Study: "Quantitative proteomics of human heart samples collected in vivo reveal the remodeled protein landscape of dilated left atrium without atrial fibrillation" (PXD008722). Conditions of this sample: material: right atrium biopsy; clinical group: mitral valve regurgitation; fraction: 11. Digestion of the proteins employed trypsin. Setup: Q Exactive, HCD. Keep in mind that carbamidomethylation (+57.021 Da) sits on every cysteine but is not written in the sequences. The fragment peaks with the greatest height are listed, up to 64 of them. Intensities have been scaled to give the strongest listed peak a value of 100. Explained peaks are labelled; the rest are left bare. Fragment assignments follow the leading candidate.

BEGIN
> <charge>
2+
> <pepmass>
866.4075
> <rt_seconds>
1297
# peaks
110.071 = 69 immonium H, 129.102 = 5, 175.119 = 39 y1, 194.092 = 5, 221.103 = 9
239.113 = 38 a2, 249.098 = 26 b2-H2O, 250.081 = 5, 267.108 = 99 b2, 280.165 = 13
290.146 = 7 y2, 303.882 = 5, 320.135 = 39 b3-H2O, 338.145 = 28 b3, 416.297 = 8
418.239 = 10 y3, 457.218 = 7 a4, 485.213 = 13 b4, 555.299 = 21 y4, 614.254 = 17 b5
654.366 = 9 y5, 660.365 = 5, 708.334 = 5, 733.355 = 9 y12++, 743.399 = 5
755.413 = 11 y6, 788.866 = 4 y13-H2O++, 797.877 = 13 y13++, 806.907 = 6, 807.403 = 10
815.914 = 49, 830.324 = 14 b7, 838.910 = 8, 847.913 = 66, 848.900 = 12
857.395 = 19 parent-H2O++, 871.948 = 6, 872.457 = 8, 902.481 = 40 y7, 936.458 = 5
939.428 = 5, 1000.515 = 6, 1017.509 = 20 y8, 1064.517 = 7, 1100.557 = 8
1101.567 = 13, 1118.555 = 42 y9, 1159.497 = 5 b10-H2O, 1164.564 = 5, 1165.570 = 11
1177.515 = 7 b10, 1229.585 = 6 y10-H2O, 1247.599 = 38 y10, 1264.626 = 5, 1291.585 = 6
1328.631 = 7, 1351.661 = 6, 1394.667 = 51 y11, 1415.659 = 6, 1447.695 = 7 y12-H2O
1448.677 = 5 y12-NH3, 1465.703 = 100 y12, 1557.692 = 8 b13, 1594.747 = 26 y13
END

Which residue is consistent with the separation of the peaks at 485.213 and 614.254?
The distance between the peaks is 129.041, which fits the residue mass of glutamate (E), 129.043.

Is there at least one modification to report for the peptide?
None.

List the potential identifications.
HEAFETDFTVHKDR
Confidence: 99%

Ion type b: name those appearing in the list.
b2, b3, b4, b5, b7, b10 and b13.

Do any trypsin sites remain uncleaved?
1, on the C-terminal side of K12.